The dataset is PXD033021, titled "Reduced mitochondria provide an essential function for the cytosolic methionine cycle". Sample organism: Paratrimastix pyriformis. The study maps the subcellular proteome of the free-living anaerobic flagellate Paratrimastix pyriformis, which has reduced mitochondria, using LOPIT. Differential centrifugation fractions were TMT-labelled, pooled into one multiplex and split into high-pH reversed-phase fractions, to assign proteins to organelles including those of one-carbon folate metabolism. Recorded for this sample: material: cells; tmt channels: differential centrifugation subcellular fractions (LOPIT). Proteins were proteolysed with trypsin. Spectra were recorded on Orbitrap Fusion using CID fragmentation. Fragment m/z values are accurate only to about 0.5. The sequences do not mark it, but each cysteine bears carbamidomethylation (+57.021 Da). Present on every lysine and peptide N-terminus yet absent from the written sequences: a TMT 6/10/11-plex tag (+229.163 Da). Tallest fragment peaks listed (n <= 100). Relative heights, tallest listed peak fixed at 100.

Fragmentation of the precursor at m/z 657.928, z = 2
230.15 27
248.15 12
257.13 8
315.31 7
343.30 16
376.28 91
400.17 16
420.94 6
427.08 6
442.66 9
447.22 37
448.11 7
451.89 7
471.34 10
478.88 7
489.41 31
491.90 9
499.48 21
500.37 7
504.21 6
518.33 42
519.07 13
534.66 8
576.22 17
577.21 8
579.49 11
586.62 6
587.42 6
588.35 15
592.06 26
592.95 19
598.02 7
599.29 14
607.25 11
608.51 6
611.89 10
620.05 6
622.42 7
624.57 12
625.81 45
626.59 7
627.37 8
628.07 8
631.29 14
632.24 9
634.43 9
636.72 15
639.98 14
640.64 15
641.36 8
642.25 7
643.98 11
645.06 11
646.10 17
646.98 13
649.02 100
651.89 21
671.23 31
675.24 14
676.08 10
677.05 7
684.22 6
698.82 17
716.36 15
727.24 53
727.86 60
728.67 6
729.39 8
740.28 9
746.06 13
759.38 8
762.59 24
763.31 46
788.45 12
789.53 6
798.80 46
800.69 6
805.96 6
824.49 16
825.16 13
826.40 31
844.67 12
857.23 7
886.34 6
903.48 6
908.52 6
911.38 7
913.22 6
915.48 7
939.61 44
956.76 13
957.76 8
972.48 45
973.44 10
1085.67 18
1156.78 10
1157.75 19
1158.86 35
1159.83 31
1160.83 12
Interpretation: LGAQQVIK
Probability: 99%
Also possible: -
Modified residues: only the fixed ones | Calculated monoisotopic mass: 1313.8437 Da | Cleavages seen: 7 of 7 | Taxon: Paratrimastix pyriformis | Observed mass: 1313.841 Da
Peak assignments:
315.31	a1+
343.30	b1+
376.28	y1+
400.17	b2+
471.34	b3+
489.41	y2+
588.35	y3+
599.29	b4+
649.02	precursor-H2O++
716.36	y4+
727.24	b5+
826.40	b6+
844.67	y5+
915.48	y6+
939.61	b7+
972.48	y7+
973.44	y7+ 13C